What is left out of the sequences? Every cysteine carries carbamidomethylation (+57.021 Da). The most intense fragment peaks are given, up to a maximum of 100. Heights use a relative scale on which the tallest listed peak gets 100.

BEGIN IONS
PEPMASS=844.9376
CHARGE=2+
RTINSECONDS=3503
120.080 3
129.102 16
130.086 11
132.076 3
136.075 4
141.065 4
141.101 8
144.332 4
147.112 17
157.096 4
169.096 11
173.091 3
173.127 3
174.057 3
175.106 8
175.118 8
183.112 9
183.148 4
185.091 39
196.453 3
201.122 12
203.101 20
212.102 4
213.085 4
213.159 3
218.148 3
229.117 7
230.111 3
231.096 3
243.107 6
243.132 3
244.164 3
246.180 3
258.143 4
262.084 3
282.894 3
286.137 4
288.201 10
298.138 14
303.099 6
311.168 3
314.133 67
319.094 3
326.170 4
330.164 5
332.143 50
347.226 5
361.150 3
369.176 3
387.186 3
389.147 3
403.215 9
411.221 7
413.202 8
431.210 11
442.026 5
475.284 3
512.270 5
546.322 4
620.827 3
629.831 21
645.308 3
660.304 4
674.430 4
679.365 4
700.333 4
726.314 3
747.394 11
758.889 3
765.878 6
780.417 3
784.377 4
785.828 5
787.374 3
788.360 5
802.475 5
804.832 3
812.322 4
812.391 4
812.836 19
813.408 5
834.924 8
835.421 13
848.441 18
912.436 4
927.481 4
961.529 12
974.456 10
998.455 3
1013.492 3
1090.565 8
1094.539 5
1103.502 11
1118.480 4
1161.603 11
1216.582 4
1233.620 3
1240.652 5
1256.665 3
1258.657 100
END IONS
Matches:
  TTEVPAELTSNAQTVK	99%
Elemental formula: C71H121N19O28
Cleavages seen: 13 of 15
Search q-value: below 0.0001
Source protein: Long-chain-fatty-acid--CoA ligase ACSBG2 (ACSBG2, A0A671WSG9)
Precursor neutral mass: 1687.861 Da
Order not fixed by the main ion series: S10-N11
Marked peaks: y1 = 147.112, y2 = 246.180, y3 = 347.226, y4 = 475.284, y5 = 546.322, y7 = 747.394, y8 = 848.441, y9 = 961.529, y10 = 1090.565, y11 = 1161.603, y12 = 1258.657, y12^2 = 629.831, y13^2 = 679.365, b2 = 203.101, b3 = 332.143, b4 = 431.210, y1-H2O = 129.102, y1-NH3 = 130.086, y12-H2O = 1240.652, y12-H2O^2 = 620.827, b2-H2O = 185.091, b3-H2O = 314.133, b4-H2O = 413.202, a2 = 175.106, a4 = 403.215, int(PA-CO) = 141.101, int(PA) = 169.096, int(TV-CO) = 173.127, int(TV-H2O) = 183.112, int(TV) = 201.122, int(QT-H2O) = 212.102, int(TE-H2O) = 213.085, int(EV) = 229.117, int(QT) = 230.111, int(TE) = 231.096, int(EL) = 243.132, int(PAE) = 298.138, int(EVP) = 326.170, int(TEV) = 330.164, int(PAEL) = 411.221, int(PAELT) = 512.270

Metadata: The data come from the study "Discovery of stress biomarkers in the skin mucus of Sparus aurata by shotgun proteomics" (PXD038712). The sample material stems from Sparus aurata. Experimental condition: material: skin mucus; treatment: hypoxia. Digestion of the proteins employed trypsin. Acquired on Q Exactive.